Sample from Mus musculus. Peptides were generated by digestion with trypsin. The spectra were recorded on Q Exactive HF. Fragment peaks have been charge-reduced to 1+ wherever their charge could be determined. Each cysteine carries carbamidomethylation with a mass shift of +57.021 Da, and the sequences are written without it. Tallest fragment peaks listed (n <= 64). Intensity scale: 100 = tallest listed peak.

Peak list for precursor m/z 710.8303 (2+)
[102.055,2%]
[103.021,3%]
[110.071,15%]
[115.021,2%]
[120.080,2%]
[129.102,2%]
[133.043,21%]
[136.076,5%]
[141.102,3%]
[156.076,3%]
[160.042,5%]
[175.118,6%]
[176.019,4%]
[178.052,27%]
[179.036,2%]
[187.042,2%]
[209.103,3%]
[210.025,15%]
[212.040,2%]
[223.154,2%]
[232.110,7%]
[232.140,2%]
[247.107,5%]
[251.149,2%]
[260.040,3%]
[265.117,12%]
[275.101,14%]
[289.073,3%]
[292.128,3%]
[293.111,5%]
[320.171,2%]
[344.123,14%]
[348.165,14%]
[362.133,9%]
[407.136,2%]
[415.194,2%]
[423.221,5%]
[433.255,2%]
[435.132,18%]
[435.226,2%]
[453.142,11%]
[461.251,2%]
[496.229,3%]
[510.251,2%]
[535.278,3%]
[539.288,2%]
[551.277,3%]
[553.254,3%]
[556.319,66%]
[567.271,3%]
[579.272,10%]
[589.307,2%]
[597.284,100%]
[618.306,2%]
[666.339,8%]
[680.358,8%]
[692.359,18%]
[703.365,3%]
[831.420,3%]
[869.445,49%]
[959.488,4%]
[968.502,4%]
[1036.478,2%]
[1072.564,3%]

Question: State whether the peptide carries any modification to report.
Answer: Negative.

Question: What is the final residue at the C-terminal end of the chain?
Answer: That is arginine (R).

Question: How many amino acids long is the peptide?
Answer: The peptide has 12 residues.

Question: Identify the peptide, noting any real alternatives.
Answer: EYCVPTDPVQGR
Reliability: very strong
Not ruled out: none

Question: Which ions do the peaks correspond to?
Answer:
- 175.118: y1 +R
- 232.140: y2 +G
- 556.319: y5 +PVQ
- 869.445: y8 +PTD
- 435.226: y8^2
- 293.111: b2 +EY
- 453.142: b3 +C
- 539.288: y5-NH3
- 275.101: b2-H2O
- 435.132: b3-H2O
- 102.055: a1
- 265.117: a2
- 510.251: internal-PTDPV
- 133.043: imm C(cam)
- 136.076: imm Y

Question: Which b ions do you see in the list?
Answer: b2 and b3.

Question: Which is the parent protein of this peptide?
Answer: Spermatogenesis associated 31 subfamily D, member 1D (Spata31d1d, E9Q5W2), residues 1130 to 1141.

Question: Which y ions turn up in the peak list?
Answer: y1, y2, y5 and y8.

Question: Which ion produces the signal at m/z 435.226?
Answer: That's y8^2 at m/z 435.226, in other words the last 8 residues (PTDPVQGR), charge 2+.